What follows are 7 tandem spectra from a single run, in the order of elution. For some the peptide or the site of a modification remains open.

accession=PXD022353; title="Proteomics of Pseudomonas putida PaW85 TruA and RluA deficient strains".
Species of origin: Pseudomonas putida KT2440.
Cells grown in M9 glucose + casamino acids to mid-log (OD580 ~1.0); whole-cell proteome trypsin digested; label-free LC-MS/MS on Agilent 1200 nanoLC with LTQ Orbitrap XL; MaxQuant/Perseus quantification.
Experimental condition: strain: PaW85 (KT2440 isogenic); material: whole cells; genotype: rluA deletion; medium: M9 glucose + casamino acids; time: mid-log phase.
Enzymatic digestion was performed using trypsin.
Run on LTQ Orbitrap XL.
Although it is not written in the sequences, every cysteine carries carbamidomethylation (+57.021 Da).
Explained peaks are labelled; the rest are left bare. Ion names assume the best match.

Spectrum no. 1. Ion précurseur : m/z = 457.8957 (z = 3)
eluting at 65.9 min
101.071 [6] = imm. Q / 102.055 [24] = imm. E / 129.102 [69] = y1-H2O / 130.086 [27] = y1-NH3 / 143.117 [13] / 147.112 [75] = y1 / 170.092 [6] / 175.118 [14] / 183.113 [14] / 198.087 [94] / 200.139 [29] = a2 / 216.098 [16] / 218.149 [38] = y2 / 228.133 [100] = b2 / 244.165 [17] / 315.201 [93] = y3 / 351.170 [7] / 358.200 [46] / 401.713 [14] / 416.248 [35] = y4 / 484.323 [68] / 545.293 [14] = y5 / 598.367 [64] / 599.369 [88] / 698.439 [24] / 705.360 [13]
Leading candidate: LNIDENQETPAK (0.99)
Theoretical neutral mass: 1370.6678 Da
Precursor mass error: -1.8 ppm
Share of listed intensity explained: 51%
Order not shown by the fragments: L1-N2, I3-Q7

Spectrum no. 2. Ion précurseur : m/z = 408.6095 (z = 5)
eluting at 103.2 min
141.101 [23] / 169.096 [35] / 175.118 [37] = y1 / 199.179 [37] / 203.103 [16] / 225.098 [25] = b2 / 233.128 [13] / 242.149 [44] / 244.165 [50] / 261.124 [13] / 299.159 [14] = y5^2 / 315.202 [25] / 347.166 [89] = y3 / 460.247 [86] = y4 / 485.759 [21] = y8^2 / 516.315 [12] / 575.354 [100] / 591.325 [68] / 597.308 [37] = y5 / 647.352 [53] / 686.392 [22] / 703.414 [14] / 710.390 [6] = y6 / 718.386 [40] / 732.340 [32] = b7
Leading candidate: SHAHDLAIHSPYIHLGDR (0.90)
Theoretical neutral mass: 2038.0133 Da
Precursor mass error: -1.1 ppm
Share of listed intensity explained: 38%
Order not shown by the fragments: S1-H2, A3-A7, I8-S10, P11-Y12, G16-D17

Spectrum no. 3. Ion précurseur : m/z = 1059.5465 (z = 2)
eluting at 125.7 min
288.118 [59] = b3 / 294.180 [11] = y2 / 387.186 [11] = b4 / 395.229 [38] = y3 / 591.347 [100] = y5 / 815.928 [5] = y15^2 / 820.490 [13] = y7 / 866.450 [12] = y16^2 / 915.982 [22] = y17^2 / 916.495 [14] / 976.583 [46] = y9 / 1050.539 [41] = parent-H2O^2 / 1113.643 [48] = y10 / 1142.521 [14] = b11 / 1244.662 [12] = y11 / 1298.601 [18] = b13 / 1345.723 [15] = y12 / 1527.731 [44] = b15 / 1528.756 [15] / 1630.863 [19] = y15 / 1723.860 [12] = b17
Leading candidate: TADVTGDLTMHGVTKPVTFK (0.99)
Theoretical neutral mass: 2117.0827 Da
Precursor mass error: -2.0 ppm
Share of listed intensity explained: 95%
Order not shown by the fragments: T1-D3, G6-L8, G12-V13, T14-K15, P16-V17, F19-K20

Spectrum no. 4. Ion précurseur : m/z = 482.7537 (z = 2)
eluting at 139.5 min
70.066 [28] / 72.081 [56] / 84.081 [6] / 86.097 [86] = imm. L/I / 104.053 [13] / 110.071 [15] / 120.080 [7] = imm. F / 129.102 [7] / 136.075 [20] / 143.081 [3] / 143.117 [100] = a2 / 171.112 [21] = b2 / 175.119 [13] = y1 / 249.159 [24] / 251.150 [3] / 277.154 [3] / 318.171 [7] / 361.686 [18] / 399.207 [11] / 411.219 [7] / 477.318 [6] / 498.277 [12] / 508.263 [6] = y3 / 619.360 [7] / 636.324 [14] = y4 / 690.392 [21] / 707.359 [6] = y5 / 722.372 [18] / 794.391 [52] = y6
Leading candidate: GISAQFWR (0.99)
Theoretical neutral mass: 963.4926 Da
Precursor mass error: +0.2 ppm
Share of listed intensity explained: 52%
Order not shown by the fragments: G1-I2, F6-W7

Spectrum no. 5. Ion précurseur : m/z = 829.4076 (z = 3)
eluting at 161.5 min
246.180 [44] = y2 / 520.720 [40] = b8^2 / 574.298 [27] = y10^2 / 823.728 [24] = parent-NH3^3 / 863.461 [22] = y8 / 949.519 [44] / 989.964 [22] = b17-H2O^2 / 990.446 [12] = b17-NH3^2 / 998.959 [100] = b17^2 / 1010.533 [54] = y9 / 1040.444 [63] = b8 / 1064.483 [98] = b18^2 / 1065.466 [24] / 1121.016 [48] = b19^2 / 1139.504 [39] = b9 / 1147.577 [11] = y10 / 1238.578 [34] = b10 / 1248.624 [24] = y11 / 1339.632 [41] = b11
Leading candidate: RFDSYQNEVVTHFNSTAMLVK (0.90)
Theoretical neutral mass: 2485.2060 Da
Precursor mass error: -2.0 ppm
Share of listed intensity explained: 91%
Order not shown by the fragments: R1-E8, N14-A17, V20-K21

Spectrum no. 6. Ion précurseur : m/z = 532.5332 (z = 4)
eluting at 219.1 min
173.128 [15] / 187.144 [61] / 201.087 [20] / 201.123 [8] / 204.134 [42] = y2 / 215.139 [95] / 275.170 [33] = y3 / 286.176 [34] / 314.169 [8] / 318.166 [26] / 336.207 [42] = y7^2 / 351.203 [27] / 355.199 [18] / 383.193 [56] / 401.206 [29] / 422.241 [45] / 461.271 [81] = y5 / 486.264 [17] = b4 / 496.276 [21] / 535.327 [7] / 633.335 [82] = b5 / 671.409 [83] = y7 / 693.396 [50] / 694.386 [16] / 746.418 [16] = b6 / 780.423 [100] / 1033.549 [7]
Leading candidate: TRDLFLESAFFEPISVAGK (0.45) or TRDIFLESAFFEPISVAGK (0.45)
Likely interfering peptide: EASILAEVSGTIAFGK (3+, m/z 531.62): 201.087: b2, 351.203: y3, 422.241: y4, 693.396: y7, 780.423: y8

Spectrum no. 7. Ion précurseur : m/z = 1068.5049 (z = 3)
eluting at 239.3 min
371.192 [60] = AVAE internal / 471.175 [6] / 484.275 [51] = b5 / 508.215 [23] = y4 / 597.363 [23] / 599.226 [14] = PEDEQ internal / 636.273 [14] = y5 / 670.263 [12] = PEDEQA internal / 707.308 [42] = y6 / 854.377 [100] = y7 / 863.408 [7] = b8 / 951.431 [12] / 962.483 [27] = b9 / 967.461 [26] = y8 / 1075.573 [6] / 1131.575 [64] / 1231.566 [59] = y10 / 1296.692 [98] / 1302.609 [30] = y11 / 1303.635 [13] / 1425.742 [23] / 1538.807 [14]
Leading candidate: IAVAETYDVIVEPEDEQAYTIFAQSMDR (0.80) or IAVAETYDVIVEPEDEQAYTLFAQSMDR (0.10)